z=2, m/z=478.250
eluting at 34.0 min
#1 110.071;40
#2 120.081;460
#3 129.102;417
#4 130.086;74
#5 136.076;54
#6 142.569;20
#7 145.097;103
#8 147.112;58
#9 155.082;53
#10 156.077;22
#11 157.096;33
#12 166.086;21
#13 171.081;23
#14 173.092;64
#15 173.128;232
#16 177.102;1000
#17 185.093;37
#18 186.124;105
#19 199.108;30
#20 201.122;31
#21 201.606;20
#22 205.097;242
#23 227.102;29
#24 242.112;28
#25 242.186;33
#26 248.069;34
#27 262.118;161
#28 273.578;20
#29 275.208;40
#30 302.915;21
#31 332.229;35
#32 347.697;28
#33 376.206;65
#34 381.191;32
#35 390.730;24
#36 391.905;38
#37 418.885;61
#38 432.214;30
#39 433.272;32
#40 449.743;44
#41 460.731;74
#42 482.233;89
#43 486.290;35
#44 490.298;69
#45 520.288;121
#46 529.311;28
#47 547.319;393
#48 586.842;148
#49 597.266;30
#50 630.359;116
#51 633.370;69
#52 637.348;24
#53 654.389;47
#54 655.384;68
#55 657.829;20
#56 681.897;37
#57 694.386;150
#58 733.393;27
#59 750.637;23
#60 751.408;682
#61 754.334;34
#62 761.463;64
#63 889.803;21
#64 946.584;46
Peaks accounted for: [(147.112, "y1"), (275.208, "y2"), (332.229, "y3"), (433.272, "y4"), (490.298, "y5"), (547.319, "y6"), (694.386, "y7"), (347.697, "y7^2+"), (751.408, "y8"), (376.206, "y8^2+"), (449.743, "y9^2+"), (205.097, "b2"), (262.118, "b3"), (129.102, "y1-H2O"), (130.086, "y1-NH3"), (529.311, "y6-H2O"), (733.393, "y8-H2O"), (177.102, "a2"), (186.124, "int. GK"), (120.081, "imm. F")]
Best match: GFGFGGTGKK - probable, 90%
Modified residues: none | Elemental formula: C44H66N12O12 | Monoisotopic mass: 954.4923 Da | Protein: ATP-dependent RNA helicase DDX1 (DDX1, Q92499) | Protein positions: 164-173

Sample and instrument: Taxon: Homo sapiens. Ions fragmented via HCD.